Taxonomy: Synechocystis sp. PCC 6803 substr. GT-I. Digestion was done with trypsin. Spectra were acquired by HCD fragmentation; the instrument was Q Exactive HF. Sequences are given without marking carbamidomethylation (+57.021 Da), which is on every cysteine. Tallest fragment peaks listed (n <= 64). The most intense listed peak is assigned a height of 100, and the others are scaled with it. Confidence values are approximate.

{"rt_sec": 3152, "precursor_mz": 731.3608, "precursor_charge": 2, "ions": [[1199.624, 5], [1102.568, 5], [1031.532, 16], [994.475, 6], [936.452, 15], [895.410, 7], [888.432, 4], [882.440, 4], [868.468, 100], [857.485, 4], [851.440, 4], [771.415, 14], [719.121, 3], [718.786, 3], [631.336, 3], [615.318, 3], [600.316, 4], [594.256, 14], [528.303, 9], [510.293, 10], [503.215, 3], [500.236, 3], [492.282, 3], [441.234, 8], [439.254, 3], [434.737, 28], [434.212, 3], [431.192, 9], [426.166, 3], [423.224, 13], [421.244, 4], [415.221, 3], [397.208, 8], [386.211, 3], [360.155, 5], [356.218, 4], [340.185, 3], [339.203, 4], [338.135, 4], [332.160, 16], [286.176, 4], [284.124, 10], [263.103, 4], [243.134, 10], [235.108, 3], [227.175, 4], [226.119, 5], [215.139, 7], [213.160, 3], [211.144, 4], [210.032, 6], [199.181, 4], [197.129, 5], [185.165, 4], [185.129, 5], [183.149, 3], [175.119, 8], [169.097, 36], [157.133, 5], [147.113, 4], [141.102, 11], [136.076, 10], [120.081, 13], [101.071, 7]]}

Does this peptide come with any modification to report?
Negative.

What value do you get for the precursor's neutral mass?
A neutral mass of 1460.707 Da follows from (m/z − 1.00728) × 2.

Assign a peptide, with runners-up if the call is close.
FDPAYPPAELWR
Assignment confidence: almost certain, 99%

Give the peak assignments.
imm F (120.081), imm Y (136.076), internal PA-CO (141.102), internal PA (169.097), y1 (175.119), internal EL-CO (215.139), a2 (235.108), internal EL (243.134), b2 (263.103), internal DPA (284.124), a3 (332.160), b3 (360.155), y6²⁺ (386.211), b4 (431.192), y7²⁺ (434.737), b5 (594.256), y10²⁺ (600.316), y6 (771.415), y7-NH3 (851.440), y7 (868.468), y8 (1031.532), y9 (1102.568), y10 (1199.624)

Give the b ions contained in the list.
b2, b3, b4 and b5.

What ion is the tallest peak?
m/z: 868.468 | Ion: y7 | Description: the last 7 residues (PPAELWR), charge 1+